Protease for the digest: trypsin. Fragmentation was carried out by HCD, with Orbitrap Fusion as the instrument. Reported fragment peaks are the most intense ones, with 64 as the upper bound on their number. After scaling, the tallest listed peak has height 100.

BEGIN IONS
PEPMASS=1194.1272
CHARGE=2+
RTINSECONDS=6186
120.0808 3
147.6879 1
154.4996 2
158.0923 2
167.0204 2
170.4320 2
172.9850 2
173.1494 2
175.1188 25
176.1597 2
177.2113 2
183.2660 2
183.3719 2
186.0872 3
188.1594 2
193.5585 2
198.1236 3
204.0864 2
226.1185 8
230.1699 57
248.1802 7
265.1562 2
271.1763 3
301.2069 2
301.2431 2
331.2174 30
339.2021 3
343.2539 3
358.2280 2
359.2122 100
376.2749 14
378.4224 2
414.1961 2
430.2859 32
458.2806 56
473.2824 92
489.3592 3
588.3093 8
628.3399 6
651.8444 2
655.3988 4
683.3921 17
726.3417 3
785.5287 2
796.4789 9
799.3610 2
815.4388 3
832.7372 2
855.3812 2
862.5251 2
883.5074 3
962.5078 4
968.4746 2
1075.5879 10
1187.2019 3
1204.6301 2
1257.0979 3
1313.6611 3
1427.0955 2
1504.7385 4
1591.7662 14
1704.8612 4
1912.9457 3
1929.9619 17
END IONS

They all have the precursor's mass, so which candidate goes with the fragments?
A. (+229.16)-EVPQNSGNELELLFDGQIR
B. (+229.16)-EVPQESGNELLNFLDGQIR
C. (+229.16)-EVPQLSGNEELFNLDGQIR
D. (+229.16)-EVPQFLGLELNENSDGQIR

C

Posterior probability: 0.99
Explained peaks:
mz,ion
120.0808,imm F
158.0923,y1-17
175.1188,y1
186.0872,int GQ
198.1236,int PQ-28
226.1185,int PQ
230.1699,tag ion
271.1763,y2-17
331.2174,a1
339.2021,int PQL
359.2122,b1
414.1961,int LDGQ
430.2859,a2
458.2806,b2
473.2824,y4
588.3093,y5
655.3988,a4
683.3921,b4
796.4789,b5
815.4388,y7
883.5074,b6
962.5078,y8
1075.5879,y9
1204.6301,y10
1504.7385,y13
1591.7662,y14
1704.8612,y15
1912.9457,y17-17
1929.9619,y17